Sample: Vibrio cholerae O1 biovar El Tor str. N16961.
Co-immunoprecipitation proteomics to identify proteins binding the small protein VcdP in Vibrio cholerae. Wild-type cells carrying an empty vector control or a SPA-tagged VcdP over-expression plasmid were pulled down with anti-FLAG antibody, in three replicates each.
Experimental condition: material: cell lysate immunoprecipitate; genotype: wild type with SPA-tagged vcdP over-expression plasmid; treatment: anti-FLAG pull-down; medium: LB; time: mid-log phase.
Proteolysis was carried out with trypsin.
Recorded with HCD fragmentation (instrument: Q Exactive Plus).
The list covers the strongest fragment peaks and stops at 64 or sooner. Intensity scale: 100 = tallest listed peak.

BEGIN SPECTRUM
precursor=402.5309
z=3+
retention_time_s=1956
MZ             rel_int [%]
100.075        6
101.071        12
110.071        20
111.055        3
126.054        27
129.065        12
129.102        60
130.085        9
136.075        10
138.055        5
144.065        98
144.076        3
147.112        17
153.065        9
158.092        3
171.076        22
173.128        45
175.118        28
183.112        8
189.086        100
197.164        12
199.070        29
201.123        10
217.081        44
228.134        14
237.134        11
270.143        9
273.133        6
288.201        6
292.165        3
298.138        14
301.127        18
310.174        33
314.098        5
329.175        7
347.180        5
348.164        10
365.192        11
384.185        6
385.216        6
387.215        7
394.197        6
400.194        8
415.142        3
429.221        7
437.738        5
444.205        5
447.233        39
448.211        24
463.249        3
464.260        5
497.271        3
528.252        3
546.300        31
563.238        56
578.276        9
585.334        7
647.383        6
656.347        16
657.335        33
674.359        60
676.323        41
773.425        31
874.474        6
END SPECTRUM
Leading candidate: DTDTVQVHYK
Chance of being right: 99%
Other contenders: none in contention
Modifications: none
Formula: C52H80N14O19
Calculated mass: 1204.5724 Da
Precursor error: -1.3 ppm
Matched intensity: 60%
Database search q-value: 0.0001
Protein match: Peptidyl-prolyl cis-trans isomerase (VC_0354, Q9KV04)
Residues: 166-175
Protein's organism: Vibrio cholerae
Observed mass: 1204.571 Da
Order not fixed by the main ion series: D1-T2
Ions assigned: 189.09 [a(2)], 129.10 [y(1)-H2O], 674.36 [y(5)], 173.13 [internal TV-CO], 217.08 [b(2)], 447.23 [y(3)], 657.34 [y(5)-NH3], 310.17 [y(2)], 546.30 [y(4)], 773.43 [y(6)], 199.07 [b(2)-H2O], 110.07 [imm(H)], 301.13 [internal HY], 147.11 [y(1)], 228.13 [internal VQ], 101.07 [imm(Q)], 365.19 [internal QVH], 237.13 [internal VH], 201.12 [internal TV], 136.08 [imm(Y)], 130.09 [y(1)-NH3], 400.19 [internal VHY], 183.11 [internal TV-H2O], 387.22 [y(6)^2+], 429.22 [y(3)-H2O], 273.13 [internal HY-CO], 874.47 [y(7)], 464.26 [internal VQVH], 444.21 [internal DTVQ], 314.10 [b(3)-H2O], 437.74 [y(7)^2+], 528.25 [internal QVHY], 415.14 [b(4)-H2O], 292.17 [y(2)-H2O]